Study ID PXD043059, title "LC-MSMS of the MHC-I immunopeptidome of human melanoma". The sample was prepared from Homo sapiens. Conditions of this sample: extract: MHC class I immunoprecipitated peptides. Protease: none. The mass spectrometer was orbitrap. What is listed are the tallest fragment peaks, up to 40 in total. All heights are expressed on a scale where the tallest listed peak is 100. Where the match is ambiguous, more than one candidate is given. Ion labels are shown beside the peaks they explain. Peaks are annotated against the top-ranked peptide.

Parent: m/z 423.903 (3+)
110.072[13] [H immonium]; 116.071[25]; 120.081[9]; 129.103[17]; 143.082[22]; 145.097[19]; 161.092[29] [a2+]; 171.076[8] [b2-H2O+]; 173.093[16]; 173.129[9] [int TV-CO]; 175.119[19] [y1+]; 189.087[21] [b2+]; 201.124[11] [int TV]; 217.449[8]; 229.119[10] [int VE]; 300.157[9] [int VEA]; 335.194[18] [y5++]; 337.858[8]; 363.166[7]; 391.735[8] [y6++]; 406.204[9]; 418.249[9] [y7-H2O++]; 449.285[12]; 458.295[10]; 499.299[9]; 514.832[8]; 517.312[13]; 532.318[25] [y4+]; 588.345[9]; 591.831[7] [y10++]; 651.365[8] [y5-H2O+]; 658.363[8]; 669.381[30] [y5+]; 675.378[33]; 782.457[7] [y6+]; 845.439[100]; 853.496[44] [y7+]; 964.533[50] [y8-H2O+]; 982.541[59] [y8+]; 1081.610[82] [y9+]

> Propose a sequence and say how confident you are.
#1 STVEALHTQKR: 99%

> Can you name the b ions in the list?
b2.

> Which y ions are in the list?
y1, y4, y5, y6, y7, y8, y9 and y10.

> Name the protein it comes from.
Pericentrin (PCNT, O95613), residues 2845 to 2855.